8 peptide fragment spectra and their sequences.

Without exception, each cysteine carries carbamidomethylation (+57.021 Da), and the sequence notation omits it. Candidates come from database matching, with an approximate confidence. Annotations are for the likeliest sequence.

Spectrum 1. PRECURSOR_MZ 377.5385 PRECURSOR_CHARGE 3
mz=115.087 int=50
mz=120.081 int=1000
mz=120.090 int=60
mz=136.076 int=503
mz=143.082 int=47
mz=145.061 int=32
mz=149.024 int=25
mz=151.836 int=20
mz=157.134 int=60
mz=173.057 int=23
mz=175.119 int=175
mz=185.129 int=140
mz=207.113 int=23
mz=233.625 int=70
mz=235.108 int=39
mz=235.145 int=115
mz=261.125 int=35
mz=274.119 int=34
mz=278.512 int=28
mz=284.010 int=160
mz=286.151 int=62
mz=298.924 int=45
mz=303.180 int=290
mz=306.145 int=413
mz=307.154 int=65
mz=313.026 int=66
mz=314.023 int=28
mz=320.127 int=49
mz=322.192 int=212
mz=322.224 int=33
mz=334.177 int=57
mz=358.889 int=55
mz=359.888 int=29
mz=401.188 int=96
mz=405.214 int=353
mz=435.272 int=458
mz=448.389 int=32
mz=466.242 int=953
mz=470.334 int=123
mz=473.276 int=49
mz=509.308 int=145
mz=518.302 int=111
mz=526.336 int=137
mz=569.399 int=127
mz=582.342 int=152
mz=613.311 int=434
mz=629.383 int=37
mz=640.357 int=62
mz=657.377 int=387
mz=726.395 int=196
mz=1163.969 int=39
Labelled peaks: y1 = 175.119, y2 = 303.180, y3 = 466.242, y3 2+ = 233.625, y4 = 613.311, y5 = 726.395, b2 = 143.082, b3 = 306.145, b4 = 405.214, b5 = 518.302, y2-NH3 = 286.151, a2 = 115.087, internal AY-CO = 207.113, internal AY = 235.108, internal AYV = 334.177, F immonium = 120.081, Y immonium = 136.076
Match: AAYVLFYQR, probability 99%
Molecular formula: C55H79N13O13 | Cleavages seen: 7 of 8 | Stretches of unproven order: none

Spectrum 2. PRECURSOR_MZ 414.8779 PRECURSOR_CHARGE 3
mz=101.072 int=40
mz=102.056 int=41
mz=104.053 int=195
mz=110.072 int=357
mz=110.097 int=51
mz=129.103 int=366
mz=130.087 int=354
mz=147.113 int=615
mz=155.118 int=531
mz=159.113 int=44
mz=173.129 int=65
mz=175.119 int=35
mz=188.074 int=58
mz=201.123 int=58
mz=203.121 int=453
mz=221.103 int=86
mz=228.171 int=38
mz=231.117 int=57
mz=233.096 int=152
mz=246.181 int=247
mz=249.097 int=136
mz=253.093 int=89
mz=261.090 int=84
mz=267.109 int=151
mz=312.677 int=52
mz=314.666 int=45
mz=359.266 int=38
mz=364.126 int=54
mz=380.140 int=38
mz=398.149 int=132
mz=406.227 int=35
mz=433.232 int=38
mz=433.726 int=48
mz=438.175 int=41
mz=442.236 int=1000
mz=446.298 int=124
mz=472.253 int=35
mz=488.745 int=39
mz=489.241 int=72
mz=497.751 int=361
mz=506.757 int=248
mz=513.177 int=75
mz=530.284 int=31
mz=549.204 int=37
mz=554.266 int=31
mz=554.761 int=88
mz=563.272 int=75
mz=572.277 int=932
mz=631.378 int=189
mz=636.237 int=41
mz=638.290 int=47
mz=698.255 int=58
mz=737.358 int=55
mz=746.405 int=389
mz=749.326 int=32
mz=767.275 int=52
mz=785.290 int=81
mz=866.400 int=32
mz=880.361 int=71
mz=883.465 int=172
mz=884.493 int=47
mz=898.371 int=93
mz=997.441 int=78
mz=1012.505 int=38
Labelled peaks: y1 = 147.113, y2 = 246.181, y3 = 359.266, y4 = 446.298, y6 = 631.378, y7 = 746.405, y8 = 883.465, y8 2+ = 442.236, y9 = 1012.505, y9 2+ = 506.757, y10 2+ = 572.277, b2 = 231.117, b9 = 997.441, y1-H2O = 129.103, y1-NH3 = 130.087, y2-H2O = 228.171, y8-H2O 2+ = 433.232, y8-NH3 2+ = 433.726, y9-H2O 2+ = 497.751, y10-H2O 2+ = 563.272, a2 = 203.121, internal SL-CO = 173.129, internal SL = 201.123, internal ME-CO = 233.096, internal EH-H2O = 249.097, internal HD = 253.093, internal ME = 261.090, internal EH = 267.109, internal MEH-H2O = 380.140, internal MEH = 398.149, internal HDGQ = 438.175, internal MEHD = 513.177, Q immonium = 101.072, E immonium = 102.056, M immonium = 104.053, H immonium = 110.072
Match: VMEHDGQSLVK, probability 99%
Molecular formula: C52H87N15O18S | Cleavages seen: 9 of 10 | Organism: Homo sapiens | Stretches of unproven order: G6-Q7

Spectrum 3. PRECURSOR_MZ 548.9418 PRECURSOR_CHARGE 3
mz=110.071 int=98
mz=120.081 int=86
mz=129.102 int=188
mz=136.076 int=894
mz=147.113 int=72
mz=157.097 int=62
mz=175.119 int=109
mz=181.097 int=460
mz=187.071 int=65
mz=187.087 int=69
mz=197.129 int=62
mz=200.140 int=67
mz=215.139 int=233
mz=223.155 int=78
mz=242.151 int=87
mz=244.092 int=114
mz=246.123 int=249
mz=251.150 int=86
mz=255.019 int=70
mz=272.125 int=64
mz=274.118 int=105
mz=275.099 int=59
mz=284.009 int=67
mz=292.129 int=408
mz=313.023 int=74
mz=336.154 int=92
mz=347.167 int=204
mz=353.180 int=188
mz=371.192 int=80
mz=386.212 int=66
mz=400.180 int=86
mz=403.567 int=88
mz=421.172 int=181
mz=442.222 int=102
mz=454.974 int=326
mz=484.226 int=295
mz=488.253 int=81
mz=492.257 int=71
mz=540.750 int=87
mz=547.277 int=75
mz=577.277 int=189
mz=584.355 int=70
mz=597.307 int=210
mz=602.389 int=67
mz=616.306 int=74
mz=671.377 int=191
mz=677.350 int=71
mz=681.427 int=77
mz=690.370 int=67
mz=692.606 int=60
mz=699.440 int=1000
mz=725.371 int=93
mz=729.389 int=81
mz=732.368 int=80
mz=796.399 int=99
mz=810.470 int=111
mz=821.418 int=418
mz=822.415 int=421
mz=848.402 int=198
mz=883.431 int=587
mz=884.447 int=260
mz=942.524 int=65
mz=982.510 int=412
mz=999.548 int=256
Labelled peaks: y1 = 175.119, y3 = 347.167, y4 = 484.226, y5 = 597.307, y6 = 725.371, y7 = 796.399, y8 = 883.431, y8 2+ = 442.222, y9 = 982.510, b2 = 292.129, b3 = 421.172, b7 = 848.402, y10-NH3 2+ = 547.277, y13-NH3 2+ = 732.368, b2-H2O = 274.118, b2-NH3 = 275.099, precursor 2+ = 822.415, internal QEL-H2O = 353.180, internal QEL = 371.192, H immonium = 110.071, Y immonium = 136.076
Match: YQELQVSAQLHGDR isolated at M+1, probability 90%
Molecular formula: C70H110N22O24 | Cleavages seen: 10 of 13 | Organism: Homo sapiens | Stretches of unproven order: Y1-Q2, L4-Q5, G12-D13

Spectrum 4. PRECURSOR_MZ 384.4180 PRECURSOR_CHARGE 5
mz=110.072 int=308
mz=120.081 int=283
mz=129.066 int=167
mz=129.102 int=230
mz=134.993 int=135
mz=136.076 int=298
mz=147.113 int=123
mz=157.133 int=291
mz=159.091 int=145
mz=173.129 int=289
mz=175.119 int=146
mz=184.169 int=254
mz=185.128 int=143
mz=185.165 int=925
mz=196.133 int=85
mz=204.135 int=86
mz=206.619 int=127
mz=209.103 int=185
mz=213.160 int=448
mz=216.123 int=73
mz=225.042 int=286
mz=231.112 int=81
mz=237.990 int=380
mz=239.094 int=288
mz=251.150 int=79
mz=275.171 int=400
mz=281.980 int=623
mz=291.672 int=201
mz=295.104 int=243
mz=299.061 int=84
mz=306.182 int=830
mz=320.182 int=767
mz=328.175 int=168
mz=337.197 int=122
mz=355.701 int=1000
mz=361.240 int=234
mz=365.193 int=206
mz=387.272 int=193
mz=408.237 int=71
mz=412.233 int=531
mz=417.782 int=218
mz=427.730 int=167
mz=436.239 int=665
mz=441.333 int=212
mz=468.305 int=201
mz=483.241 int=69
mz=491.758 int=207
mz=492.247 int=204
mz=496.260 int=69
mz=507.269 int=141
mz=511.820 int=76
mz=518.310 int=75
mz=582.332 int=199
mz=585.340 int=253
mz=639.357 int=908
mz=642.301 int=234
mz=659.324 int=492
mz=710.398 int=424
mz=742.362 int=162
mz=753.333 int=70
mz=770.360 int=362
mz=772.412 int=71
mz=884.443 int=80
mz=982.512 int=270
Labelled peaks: y1 = 147.113, y2 = 204.135, y3 = 275.171, y4 = 412.233, y4 2+ = 206.619, y6 = 582.332, y6 2+ = 291.672, y7 = 639.357, y7 2+ = 320.182, y8 = 710.398, y8 2+ = 355.701, b2 = 213.160, b7 2+ = 427.730, b8 = 982.512, b8 2+ = 491.758, y1-H2O = 129.102, b8-NH3 2+ = 483.241, a2 = 185.165, internal AG = 129.066, internal LA-CO = 157.133, internal LA = 185.128, internal HA = 209.103, internal LH = 251.150, internal LHN = 365.193, H immonium = 110.072, Y immonium = 136.076
Match: VLYLHNNQLLAGGLHAGK, probability 99%
Molecular formula: C87H140N26O23 | Cleavages seen: 10 of 17 | Organism: Homo sapiens | Stretches of unproven order: V1-L2, Y3-N7, G13-L14

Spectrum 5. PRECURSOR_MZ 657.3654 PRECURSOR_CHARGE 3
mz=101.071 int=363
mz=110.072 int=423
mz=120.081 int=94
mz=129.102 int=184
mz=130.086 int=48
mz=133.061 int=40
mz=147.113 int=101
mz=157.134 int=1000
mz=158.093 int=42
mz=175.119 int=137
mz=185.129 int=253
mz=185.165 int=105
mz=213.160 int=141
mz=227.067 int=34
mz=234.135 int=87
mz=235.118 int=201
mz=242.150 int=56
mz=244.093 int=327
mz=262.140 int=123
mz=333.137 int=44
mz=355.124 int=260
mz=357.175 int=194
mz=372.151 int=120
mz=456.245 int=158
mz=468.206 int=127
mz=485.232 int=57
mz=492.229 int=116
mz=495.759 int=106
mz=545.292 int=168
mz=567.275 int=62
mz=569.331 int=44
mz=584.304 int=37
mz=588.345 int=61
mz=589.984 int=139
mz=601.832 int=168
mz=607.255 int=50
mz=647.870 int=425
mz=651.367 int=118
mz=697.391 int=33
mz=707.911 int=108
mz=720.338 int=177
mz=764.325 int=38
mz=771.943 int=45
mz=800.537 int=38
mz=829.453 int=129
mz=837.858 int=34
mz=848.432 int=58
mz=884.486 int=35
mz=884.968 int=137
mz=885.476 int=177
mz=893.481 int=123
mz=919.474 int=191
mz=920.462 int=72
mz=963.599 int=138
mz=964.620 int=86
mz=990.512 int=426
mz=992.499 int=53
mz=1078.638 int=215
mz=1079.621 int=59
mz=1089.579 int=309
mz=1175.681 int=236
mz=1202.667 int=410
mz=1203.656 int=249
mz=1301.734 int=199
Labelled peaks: y1 = 147.113, y2 = 262.140, y4 = 492.229, y5 = 607.255, y6 = 720.338, y7 = 848.432, y8 = 919.474, y9 = 990.512, y9 2+ = 495.759, y10 = 1089.579, y10 2+ = 545.292, y11 = 1202.667, y11 2+ = 601.832, y12 = 1301.734, y12 2+ = 651.367, y13 2+ = 707.911, y14 2+ = 771.943, y15 2+ = 829.453, y16 2+ = 893.481, b2 = 185.129, y1-H2O = 129.102, y1-NH3 = 130.086, y16-H2O 2+ = 884.486, y16-NH3 2+ = 884.968, a2 = 157.134, internal LV-CO = 185.165, internal LV = 213.160, internal LQ = 242.150, internal QD = 244.093, internal LQD = 357.175, internal QDQ = 372.151, internal DQLV = 456.245, internal LQDQ = 485.232, Q immonium = 101.071, y16-NH3 2+ isotope = 885.476
Match: ALQDQLVLVAAKLDTEDK, probability 99%
Molecular formula: C86H148N22O30 | Cleavages seen: 15 of 17 | Organism: Homo sapiens | Stretches of unproven order: A1-L2, T15-E16

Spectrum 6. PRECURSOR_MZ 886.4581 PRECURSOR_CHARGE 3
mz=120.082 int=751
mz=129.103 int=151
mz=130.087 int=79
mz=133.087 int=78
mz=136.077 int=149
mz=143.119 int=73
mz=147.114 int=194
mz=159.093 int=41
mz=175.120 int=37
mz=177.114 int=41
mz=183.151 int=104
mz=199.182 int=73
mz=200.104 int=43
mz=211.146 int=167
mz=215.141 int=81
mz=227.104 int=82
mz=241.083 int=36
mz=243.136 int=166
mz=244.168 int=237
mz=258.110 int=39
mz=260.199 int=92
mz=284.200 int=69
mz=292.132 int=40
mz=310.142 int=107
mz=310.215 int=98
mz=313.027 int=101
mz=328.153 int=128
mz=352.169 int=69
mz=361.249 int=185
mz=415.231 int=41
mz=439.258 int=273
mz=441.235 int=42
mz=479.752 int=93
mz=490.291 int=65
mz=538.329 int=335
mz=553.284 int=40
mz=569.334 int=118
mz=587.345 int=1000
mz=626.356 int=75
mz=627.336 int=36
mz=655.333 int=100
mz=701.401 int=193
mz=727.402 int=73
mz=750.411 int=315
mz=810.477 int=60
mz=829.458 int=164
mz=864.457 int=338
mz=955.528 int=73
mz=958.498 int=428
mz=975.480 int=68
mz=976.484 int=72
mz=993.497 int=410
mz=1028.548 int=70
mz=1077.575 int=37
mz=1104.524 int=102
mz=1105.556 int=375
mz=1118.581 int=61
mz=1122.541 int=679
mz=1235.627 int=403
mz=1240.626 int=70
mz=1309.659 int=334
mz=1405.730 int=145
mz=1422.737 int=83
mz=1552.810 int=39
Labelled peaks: y1 = 147.114, y2 = 260.199, y3 = 361.249, y4 = 490.291, y5 = 587.345, y6 = 750.411, y7 = 864.457, y8 = 993.497, y9 = 1122.541, y10 = 1235.627, y12 = 1405.730, y13 = 1552.810, b2 = 211.146, b3 = 310.215, b4 = 439.258, b5 = 538.329, b7 = 829.458, b8 = 958.498, b9 = 1105.556, b11 = 1309.659, b12 = 1422.737, y1-H2O = 129.103, y1-NH3 = 130.087, y5-H2O = 569.334, y8-H2O = 975.480, y9-H2O = 1104.524, a2 = 183.151, a9 = 1077.575, internal TL = 215.141, internal PE = 227.104, internal LE = 243.136, internal QE = 258.110, internal GLL = 284.200, internal YQ = 292.132, internal PET-H2O = 310.142, internal PET = 328.153, internal FFG = 352.169, internal PETL = 441.235, F immonium = 120.082, Y immonium = 136.077, y8-H2O isotope = 976.484
Match: PLVEVYQEFFGLLEENYPETLK, probability 99%
Molecular formula: C126H185N25O38 | Cleavages seen: 19 of 21 | Organism: Homo sapiens | Stretches of unproven order: P1-L2, Y6-Q7

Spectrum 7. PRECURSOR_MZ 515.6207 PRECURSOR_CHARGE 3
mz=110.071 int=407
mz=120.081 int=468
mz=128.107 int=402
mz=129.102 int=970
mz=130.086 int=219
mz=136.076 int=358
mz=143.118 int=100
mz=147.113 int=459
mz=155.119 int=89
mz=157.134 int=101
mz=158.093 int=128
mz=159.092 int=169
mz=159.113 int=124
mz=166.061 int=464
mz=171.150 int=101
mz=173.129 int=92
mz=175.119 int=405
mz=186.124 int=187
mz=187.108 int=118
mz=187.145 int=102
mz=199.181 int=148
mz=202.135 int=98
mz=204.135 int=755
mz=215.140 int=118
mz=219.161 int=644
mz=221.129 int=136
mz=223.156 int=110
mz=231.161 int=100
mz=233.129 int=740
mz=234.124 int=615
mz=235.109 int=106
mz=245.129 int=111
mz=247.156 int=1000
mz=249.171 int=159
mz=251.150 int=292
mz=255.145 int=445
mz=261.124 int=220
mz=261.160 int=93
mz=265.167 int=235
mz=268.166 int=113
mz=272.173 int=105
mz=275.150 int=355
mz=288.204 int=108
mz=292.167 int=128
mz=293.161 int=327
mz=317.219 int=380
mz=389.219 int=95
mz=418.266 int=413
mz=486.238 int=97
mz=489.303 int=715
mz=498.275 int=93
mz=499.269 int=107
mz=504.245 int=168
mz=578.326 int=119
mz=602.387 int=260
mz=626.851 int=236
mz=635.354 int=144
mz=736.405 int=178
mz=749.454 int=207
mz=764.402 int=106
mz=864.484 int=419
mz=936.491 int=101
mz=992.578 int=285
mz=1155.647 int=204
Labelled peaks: y1 = 147.113, y2 = 204.135, y3 = 317.219, y3 2+ = 159.113, y4 = 418.266, y5 = 489.303, y6 = 602.387, y7 = 749.454, y8 = 864.484, y9 = 992.578, y10 = 1155.647, y10 2+ = 578.326, y11 2+ = 626.851, b2 = 293.161, y1-H2O = 129.102, y1-NH3 = 130.086, y2-H2O = 186.124, y2-NH3 = 187.108, b2-H2O = 275.150, a1 = 128.107, a2 = 265.167, internal TL-CO = 187.145, internal TL = 215.140, internal PY-CO = 233.129, internal PY = 261.124, internal FI = 261.160, internal YK = 292.167, internal PYK = 389.219, internal PYKD = 504.245, internal PYKDFI = 764.402, H immonium = 110.071, F immonium = 120.081, Y immonium = 136.076
Match: (ac)-LHPYKDFIATLGK, probability 99%
Molecular formula: C74H113N17O19 | Cleavages seen: 11 of 12 | Organism: Homo sapiens | Stretches of unproven order: L1-H2

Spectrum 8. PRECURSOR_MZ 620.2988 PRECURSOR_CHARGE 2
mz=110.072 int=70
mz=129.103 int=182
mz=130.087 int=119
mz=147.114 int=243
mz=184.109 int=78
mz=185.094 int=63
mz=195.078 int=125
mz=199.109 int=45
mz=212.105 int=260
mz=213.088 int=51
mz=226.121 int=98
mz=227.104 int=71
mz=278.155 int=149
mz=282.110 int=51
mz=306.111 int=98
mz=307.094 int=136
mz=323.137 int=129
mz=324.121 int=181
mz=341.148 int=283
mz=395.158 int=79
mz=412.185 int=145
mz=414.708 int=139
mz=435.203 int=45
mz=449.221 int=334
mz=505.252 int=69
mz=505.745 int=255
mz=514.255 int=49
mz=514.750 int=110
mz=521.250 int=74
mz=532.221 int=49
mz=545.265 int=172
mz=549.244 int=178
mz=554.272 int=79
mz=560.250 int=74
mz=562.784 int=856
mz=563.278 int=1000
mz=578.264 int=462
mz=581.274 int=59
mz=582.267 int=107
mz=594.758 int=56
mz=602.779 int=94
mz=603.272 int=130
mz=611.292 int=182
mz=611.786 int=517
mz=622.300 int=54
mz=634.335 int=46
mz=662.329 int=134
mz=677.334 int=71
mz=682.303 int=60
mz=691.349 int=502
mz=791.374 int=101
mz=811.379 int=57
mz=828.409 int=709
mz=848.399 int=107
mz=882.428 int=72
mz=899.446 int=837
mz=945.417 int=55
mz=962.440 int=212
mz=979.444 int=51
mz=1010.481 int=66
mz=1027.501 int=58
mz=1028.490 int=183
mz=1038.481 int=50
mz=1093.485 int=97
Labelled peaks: y1 = 147.114, y2 = 278.155, y4 = 449.221, y5 = 578.264, y6 = 691.349, y7 = 828.409, y7 2+ = 414.708, y8 = 899.446, y9 = 1028.490, y9 2+ = 514.750, y10 2+ = 563.278, b2 = 212.105, b3 = 341.148, b4 = 412.185, b5 = 549.244, b6 = 662.329, b7 = 791.374, b8 = 848.399, b9 = 962.440, b10 = 1093.485, y1-H2O = 129.103, y1-NH3 = 130.087, y5-H2O = 560.250, y7-NH3 = 811.379, y8-NH3 = 882.428, y9-H2O = 1010.481, y9-H2O 2+ = 505.745, y10-H2O 2+ = 554.272, b2-NH3 = 195.078, b3-H2O = 323.137, b3-NH3 = 324.121, b4-NH3 = 395.158, b5-NH3 = 532.221, b9-NH3 = 945.417, a2 = 184.109, a5 = 521.250, a6 = 634.335, precursor-H2O 2+ = 611.292, precursor-NH3 2+ = 611.786, internal PQ(deam)-CO = 199.109, internal PQ(deam) = 227.104, internal PQ(deam)AH = 435.203, internal PQ(deam)AHIE = 677.334, H immonium = 110.072
Match: NPQ(deam)AHIEGNMK, probability 85% / N(deam)PQAHIEGNMK, probability 10%
Same sequence; the site is what is uncertain.
Molecular formula: C51H82N16O18S | Cleavages seen: 10 of 10 | Organism: Homo sapiens | Stretches of unproven order: none

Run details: The sample was sourced from Homo sapiens. Protease: trypsin. Fragmentation technique: HCD.